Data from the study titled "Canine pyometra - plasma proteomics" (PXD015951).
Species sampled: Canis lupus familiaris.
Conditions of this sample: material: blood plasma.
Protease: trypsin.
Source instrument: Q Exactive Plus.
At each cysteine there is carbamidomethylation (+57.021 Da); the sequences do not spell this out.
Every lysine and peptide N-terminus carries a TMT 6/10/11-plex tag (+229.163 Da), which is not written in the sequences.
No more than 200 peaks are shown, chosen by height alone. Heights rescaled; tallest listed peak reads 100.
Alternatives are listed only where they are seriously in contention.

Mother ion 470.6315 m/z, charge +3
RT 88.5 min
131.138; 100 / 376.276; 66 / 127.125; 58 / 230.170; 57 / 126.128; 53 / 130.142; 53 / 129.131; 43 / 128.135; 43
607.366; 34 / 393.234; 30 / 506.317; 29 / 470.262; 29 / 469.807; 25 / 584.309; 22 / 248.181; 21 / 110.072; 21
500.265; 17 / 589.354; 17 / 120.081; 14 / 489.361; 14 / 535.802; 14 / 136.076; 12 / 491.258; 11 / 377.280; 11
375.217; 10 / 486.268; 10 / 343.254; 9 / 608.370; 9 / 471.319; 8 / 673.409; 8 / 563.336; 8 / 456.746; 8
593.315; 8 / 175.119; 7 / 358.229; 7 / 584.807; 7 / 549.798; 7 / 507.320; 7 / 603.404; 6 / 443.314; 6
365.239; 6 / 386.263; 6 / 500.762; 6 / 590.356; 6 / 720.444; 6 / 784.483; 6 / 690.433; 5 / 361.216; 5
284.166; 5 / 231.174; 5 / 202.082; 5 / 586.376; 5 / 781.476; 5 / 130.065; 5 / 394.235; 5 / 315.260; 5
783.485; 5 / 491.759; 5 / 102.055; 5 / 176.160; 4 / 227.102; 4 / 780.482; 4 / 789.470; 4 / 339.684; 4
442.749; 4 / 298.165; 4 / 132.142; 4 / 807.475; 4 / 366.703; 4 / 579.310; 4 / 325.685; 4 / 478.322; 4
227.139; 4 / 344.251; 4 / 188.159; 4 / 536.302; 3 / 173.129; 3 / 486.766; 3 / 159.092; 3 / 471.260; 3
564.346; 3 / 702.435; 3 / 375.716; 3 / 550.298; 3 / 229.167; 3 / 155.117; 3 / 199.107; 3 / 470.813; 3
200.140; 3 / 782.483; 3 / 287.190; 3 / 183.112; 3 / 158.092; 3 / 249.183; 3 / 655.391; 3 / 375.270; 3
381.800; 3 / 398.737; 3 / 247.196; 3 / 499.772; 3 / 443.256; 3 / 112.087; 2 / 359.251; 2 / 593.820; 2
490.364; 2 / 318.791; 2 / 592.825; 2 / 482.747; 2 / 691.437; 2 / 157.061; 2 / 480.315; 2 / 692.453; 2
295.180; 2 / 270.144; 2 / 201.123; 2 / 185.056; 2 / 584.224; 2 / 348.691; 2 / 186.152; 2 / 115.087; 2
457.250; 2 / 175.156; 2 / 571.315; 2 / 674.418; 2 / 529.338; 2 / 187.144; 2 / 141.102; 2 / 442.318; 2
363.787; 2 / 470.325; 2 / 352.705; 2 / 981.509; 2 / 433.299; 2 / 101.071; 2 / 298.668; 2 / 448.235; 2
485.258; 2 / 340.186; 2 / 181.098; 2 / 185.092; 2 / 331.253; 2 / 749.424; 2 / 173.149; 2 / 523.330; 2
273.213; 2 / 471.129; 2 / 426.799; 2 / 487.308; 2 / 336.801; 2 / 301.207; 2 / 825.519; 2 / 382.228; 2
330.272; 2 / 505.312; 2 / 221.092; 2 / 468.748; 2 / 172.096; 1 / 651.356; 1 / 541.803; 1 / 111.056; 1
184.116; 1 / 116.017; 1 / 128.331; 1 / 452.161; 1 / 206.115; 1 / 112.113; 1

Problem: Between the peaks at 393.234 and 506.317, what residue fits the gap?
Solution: Spacing 113.083 -> leucine or isoleucine (L/I), residue mass 113.084.

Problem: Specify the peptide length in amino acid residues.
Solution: It contains 8 residues.

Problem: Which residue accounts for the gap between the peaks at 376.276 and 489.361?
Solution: The peaks are 113.085 apart, matching leucine or isoleucine (L/I) with residue mass 113.084.

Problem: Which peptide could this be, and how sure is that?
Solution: YLTISNIK
Match probability: 0.99

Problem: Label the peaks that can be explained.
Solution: 376.276 [y1]; 489.361 [y2]; 603.404 [y3]; 690.433 [y4]; 393.234 [b1]; 506.317 [b2]; 607.366 [b3]; 720.444 [b4]; 807.475 [b5]; 359.251 [y1-NH3]; 586.376 [y3-NH3]; 673.409 [y4-NH3]; 589.354 [b3-H2O]; 702.435 [b4-H2O]; 789.470 [b5-H2O]; 365.239 [a1]; 478.322 [a2]; 692.453 [a4]; 136.076 [immonium Y]; 230.170 [tag ion]; 126.128 [tag reporter]; 127.125 [tag reporter]; 128.135 [tag reporter]; 129.131 [tag reporter]; 130.142 [tag reporter]; 131.138 [tag reporter]; 132.142 [tag reporter iso1]; 231.174 [tag ion iso1]; 377.280 [y1 iso1]; 394.235 [b1 iso1]; 490.364 [y2 iso1]; 507.320 [b2 iso1]; 590.356 [b3-H2O iso1]; 608.370 [b3 iso1]; 674.418 [y4-NH3 iso1]; 691.437 [y4 iso1]

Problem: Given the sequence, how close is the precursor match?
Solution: We calculate m/z 470.6305, so the error is +2.2 ppm.

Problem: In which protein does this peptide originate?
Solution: Ig-like domain-containing protein (A0A8C0PF25), residues 95 to 102; it is shared, with other genes numbering 14.